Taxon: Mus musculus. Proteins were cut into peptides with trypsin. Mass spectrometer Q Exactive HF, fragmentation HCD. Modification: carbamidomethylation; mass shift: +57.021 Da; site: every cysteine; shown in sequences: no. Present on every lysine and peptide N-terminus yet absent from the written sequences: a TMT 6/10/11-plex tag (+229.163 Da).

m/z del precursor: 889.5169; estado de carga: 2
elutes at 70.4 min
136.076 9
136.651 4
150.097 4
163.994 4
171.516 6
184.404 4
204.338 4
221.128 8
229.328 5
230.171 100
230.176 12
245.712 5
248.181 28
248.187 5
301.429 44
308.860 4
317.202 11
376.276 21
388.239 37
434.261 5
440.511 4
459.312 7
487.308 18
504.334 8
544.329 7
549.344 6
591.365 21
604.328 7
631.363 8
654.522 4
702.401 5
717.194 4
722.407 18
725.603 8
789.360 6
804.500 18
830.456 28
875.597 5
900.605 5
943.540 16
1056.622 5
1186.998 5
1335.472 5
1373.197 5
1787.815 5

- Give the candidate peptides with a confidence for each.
    SAVGSAQLLMSQK 99%

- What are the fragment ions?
  whole tag (230.171) | b1 (317.202) | y1 (376.276) | b2 (388.239) | a3 (459.312) | b3 (487.308) | y2 (504.334) | b4 (544.329) | y3 (591.365) | b5 (631.363) | b6 (702.401) | y4 (722.407) | b7 (830.456) | b8 (943.540) | b9 (1056.622)

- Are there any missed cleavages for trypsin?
  Zero.

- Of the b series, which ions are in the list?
  b1, b2, b3, b4, b5, b6, b7, b8 and b9.

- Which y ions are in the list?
  y1, y2, y3 and y4.